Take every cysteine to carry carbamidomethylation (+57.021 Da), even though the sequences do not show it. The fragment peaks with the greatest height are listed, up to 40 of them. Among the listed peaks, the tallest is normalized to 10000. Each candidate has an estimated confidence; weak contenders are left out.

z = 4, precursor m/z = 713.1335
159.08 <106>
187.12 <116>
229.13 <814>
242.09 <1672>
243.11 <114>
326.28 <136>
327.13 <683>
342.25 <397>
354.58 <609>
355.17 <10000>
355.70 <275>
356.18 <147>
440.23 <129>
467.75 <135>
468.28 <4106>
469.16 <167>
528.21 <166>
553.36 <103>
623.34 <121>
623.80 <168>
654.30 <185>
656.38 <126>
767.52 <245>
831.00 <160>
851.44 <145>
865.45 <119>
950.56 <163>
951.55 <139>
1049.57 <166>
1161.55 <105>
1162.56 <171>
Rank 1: unidentified
Measured neutral mass: 2848.505 Da

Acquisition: This one is from Homo sapiens. Sample conditions: material: cervical cytology cells (ThinPrep liquid-based sample); method: Orbitrap Fusion, DDA. The digestion used trypsin. Fragment m/z values are accurate only to about 0.5.